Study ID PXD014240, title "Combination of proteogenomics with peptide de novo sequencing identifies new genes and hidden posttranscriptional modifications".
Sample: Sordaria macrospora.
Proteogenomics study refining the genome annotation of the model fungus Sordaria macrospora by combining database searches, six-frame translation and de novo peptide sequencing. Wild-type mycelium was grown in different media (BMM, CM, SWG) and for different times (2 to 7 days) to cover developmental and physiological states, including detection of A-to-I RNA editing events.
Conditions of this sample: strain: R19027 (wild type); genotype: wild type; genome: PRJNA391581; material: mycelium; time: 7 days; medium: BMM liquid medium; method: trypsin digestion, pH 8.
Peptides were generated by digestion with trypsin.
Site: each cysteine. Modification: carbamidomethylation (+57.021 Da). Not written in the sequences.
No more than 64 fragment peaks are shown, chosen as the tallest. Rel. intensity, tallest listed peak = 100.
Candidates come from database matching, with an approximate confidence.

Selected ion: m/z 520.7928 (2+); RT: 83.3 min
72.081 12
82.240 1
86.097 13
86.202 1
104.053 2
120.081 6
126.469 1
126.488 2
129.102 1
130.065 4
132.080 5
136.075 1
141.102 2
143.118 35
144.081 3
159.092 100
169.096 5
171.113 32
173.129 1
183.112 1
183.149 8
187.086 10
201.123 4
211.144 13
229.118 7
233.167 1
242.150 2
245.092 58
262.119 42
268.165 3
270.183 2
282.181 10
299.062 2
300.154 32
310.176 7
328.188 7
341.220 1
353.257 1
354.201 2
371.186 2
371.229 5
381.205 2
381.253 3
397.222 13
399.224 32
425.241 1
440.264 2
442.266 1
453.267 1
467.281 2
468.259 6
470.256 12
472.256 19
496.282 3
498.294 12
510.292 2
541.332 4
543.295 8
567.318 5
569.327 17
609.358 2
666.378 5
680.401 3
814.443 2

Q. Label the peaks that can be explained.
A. y(2) (262.12) | y(4) (472.26) | y(5) (543.30) | b(2) (171.11) | b(3) (300.15) | b(4) (399.22) | b(5) (498.29) | b(6) (569.33) | b(7) (666.38) | a(2) (143.12) | a(4) (371.23) | a(6) (541.33) | internal AP-CO (141.10) | internal AP (169.10) | internal PL-CO (183.15) | internal VE-CO (201.12) | internal PL (211.14) | internal VE (229.12) | internal VAP (268.17) | internal VVA (270.18) | internal APL (282.18) | internal VEV-H2O (310.18) | internal VEV (328.19) | internal PLW (397.22) | internal APLW (468.26) | V immonium (72.08) | L/I immonium (86.10) | W immonium (159.09)

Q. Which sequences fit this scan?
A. AVEVVAPLWG
Confidence in the match: confident
Alternative assignments: none in contention

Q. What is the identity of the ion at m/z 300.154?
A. m/z 300.154 is assigned as b(3), that is, the first 3 residues (AVE), charge 1+.

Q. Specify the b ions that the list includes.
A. b2, b3, b4, b5, b6 and b7.